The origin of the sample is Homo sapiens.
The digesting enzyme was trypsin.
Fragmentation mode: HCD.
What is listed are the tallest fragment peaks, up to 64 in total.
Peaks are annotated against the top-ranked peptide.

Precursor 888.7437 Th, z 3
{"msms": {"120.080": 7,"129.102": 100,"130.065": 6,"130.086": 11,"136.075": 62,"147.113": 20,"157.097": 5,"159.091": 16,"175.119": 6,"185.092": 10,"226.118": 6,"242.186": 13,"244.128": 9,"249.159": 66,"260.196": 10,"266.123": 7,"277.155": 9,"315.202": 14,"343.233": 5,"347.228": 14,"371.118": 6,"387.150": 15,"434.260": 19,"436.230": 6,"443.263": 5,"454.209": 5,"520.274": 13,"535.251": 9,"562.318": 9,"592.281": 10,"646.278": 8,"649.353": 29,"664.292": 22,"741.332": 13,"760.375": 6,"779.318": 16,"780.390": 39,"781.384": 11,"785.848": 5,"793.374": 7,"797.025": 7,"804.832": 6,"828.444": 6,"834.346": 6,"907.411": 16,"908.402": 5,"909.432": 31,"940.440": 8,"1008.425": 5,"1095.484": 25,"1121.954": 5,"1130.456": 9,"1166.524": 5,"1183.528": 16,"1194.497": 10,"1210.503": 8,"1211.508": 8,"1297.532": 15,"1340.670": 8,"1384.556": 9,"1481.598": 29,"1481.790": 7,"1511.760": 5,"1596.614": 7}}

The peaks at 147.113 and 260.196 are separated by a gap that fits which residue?
Observed 113.083, residue mass 113.084, matched to leucine or isoleucine (L/I).

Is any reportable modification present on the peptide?
No, none to report.

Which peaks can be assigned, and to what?
147.113 y1, 260.196 y2, 347.228 y3, 434.260 y4, 562.318 y5, 649.353 y6, 780.390 y7, 909.432 y8, 741.332 y13^2, 277.155 b2, 520.274 b4, 793.374 b7, 940.440 b8, 592.281 b10^2, 129.102 y1-H2O, 130.086 y1-NH3, 242.186 y2-H2O, 1166.524 b10-NH3, 1194.497 b21-NH3^2, 249.159 a2, 157.097 int PS-CO, 185.092 int PS, 244.128 int KD, 387.150 int DPSS, 120.080 immonium F, 136.075 immonium Y, 159.091 immonium W

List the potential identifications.
YLKDESGFKDPSSDWEMSQSSIK
Certainty: 99%
Alternative assignments: none

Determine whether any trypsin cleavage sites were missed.
2, after K3 and K9.